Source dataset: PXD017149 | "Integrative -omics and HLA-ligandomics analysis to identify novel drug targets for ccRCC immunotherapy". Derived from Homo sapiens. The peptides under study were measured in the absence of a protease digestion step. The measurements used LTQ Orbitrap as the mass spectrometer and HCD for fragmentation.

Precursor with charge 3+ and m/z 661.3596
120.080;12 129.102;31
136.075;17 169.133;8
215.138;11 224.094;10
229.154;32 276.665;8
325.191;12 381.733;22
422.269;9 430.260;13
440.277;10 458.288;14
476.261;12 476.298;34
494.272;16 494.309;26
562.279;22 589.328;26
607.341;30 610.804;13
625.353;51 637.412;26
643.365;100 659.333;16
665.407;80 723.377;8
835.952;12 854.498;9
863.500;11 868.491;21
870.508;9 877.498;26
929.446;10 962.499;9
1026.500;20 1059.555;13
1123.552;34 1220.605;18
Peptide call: ARNLPLPPPPPPRGGDLM[Oxidation]A - fairly confident, 90%
Modifications: oxidation on M18
Chemical formula: C88H144N26O24S
Monoisotopic mass: 1981.0568 Da
Matched intensity: 35%
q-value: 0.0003
From protein: Heterogeneous nuclear ribonucleoprotein K (HNRNPK, P61978)
Protein positions: 304-322
Order taken from the database: A1-P5, P11-A19
Annotation: y9 929.446, y10 +P 1026.500, y11 +P 1123.552, y11++ 562.279, y12 +P 1220.605, y12++ 610.804, y13++ +P 659.333, b5++ 276.665, b6 +L 665.407, b7++ +P 381.733, b8++ +P 430.260, y10-CH4SO 962.499, y11-CH4SO 1059.555, a6 637.412